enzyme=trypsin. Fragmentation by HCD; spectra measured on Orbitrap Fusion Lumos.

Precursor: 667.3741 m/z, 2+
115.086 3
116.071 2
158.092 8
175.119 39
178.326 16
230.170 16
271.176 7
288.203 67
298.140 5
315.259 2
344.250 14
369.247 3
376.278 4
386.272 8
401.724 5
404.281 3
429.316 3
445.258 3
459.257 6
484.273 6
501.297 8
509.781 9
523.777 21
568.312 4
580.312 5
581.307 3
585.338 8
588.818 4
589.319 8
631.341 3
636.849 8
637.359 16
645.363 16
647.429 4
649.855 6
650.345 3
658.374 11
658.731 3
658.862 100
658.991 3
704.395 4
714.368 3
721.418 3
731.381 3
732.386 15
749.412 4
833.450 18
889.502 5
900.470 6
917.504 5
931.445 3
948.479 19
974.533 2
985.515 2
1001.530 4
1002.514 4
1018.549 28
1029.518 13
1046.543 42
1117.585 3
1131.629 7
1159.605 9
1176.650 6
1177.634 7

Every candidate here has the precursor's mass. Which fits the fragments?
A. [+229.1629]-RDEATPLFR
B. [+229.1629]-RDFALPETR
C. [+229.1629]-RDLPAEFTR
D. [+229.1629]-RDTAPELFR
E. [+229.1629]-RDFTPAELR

Candidate E. Matching b and y ions: 8 for A, 6 for B, 6 for C, 6 for D and 13 for E.

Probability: 99%
Explained peaks:
m/z 158.092: y(1)-NH3
m/z 175.119: y(1)
m/z 230.170: whole tag
m/z 271.176: y(2)-NH3
m/z 288.203: y(2)
m/z 298.140: int. PAE
m/z 386.272: b(1)
m/z 459.257: b(6)^2
m/z 484.273: b(2)-NH3
m/z 501.297: b(2)
m/z 523.777: b(7)^2
m/z 568.312: y(5)-NH3
m/z 580.312: b(8)^2
m/z 585.338: y(5)
m/z 631.341: b(3)-NH3
m/z 658.374: prec-H2O^2
m/z 658.862: prec-NH3^2
m/z 721.418: a(4)
m/z 732.386: b(4)-NH3
m/z 749.412: b(4)
m/z 833.450: y(7)
m/z 900.470: b(6)-NH3
m/z 917.504: b(6)
m/z 931.445: y(8)-NH3
m/z 948.479: y(8)
m/z 1018.549: a(7)
m/z 1029.518: b(7)-NH3
m/z 1046.543: b(7)